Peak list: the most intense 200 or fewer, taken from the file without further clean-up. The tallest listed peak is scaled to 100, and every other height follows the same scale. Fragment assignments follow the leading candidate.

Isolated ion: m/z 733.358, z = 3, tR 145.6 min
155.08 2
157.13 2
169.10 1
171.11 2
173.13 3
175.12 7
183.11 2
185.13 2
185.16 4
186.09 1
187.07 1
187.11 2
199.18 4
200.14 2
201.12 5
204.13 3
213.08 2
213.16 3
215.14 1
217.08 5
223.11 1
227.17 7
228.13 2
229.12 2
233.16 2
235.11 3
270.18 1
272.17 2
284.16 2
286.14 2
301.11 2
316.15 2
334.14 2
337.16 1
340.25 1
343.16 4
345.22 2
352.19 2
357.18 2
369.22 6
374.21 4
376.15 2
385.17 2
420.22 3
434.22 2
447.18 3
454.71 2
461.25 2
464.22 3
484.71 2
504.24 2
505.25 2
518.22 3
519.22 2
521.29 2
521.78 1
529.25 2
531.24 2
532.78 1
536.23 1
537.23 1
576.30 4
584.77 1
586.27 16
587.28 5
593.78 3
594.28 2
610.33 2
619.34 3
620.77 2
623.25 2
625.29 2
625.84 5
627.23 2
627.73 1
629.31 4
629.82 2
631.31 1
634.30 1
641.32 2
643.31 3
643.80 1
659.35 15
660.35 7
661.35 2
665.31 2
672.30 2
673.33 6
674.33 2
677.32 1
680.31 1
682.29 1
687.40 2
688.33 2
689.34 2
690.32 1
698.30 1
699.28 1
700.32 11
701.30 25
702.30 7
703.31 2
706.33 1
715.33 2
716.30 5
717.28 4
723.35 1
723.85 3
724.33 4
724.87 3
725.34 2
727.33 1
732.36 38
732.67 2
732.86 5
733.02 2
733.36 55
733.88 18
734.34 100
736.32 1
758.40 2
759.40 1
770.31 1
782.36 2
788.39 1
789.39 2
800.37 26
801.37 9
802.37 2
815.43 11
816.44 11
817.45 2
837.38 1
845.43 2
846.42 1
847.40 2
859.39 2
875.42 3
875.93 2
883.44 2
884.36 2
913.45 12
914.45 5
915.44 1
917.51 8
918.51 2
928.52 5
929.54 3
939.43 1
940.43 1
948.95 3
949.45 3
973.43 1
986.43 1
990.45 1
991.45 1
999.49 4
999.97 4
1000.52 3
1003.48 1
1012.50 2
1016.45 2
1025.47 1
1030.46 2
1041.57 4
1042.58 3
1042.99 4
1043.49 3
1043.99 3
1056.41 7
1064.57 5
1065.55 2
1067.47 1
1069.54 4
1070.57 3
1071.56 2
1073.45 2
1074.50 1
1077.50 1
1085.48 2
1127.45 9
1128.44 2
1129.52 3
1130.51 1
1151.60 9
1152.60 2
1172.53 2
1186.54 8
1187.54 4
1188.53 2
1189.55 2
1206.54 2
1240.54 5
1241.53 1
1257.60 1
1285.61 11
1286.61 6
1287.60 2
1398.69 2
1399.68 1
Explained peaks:
| m/z | ion |
|---|---|
| 173.13 | a2 |
| 175.12 | y1 |
| 183.11 | b2-18 |
| 185.16 | int. VI-28 |
| 187.07 | int. GE |
| 201.12 | b2 |
| 213.16 | int. VI |
| 217.08 | int. ES |
| 270.18 | int. GVI |
| 272.17 | y2 |
| 284.16 | b3-18 |
| 334.14 | int. FGE |
| 352.19 | y3-17 |
| 369.22 | y3 |
| 529.25 | y4 |
| 584.77 | b13-18^2 |
| 586.27 | y5 |
| 587.28 | y5 13C |
| 593.78 | b13^2 |
| 594.28 | b13^2 13C |
| 643.31 | b14^2 |
| 643.80 | b14^2 13C |
| 701.30 | y6 |
| 702.30 | y6 13C |
| 703.31 | y6 13C2 |
| 733.36 | prec^3 |
| 782.36 | y7-18 |
| 800.37 | y7 |
| 801.37 | y7 13C |
| 802.37 | y7 13C2 |
| 859.39 | b8 |
| 875.42 | y18^2 |
| 913.45 | y8 |
| 914.45 | y8 13C |
| 948.95 | y19^2 |
| 949.45 | y19^2 13C |
| 973.43 | b10 |
| 1003.48 | b21-18^2 |
| 1030.46 | b11 |
| 1042.99 | y21^2 |
| 1043.49 | y21^2 13C |
| 1043.99 | y21^2 13C2 |
| 1069.54 | y10 |
| 1129.52 | b12 |
| 1130.51 | b12 13C |
| 1186.54 | b13 |
| 1187.54 | b13 13C |
| 1285.61 | b14 |
| 1286.61 | b14 13C |
| 1398.69 | b15 |
ID: ISTFGESHGGGVGVIVDGC(+57.02)PPR - almost certain, 99%
PTMs: carbamidomethylation on C19 | Formula: C94H148N28O31S | Share of listed intensity explained: 35% | Precursor neutral mass: 2197.052 Da

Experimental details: The sample: organism: Synechococcus; treatment: cyanophage infection. Digestion: trypsin. Note that the data were acquired on Q Exactive with HCD fragmentation.